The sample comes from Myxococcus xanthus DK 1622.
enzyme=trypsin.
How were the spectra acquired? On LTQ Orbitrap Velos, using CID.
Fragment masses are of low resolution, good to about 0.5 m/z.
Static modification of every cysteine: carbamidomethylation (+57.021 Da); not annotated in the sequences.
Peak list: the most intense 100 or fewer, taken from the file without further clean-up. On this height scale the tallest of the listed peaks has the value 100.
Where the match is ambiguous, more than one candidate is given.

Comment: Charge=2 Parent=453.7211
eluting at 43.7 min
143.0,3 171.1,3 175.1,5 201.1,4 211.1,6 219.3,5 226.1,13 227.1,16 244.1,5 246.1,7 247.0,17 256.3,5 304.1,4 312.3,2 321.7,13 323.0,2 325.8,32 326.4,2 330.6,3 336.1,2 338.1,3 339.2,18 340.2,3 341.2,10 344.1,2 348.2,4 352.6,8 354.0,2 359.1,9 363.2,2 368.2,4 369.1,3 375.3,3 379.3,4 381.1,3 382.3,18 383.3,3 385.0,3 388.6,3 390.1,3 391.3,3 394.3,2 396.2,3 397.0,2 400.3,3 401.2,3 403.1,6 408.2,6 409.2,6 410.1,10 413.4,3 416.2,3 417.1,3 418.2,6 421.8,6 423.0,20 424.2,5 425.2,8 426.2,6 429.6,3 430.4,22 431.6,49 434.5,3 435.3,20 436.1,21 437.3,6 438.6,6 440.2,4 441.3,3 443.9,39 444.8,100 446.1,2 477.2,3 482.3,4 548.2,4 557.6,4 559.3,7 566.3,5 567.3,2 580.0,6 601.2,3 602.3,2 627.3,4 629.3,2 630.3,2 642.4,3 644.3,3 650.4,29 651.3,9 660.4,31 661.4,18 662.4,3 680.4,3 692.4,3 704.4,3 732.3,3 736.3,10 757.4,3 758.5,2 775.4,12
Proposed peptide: MDTEALAR (confidence 0.99)
Mods: none
Calculated monoisotopic mass: 905.4277 Da
Precursor error: -0.0 ppm
Intensity explained: 28%
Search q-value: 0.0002
Source protein: Methyltransferase (MXAN_2293, Q1DA09)
Location: 1-8
Protein's organism: Myxococcus xanthus
Measured neutral mass: 905.428 Da
Ions assigned: [(444.8, "precursor-H2O++"), (660.4, "y6"), (430.4, "y4"), (247.0, "b2"), (775.4, "y7"), (341.2, "y3-H2O"), (359.1, "y3"), (559.3, "y5"), (246.1, "y2"), (175.1, "y1"), (348.2, "b3"), (548.2, "b5"), (477.2, "b4"), (732.3, "b7")]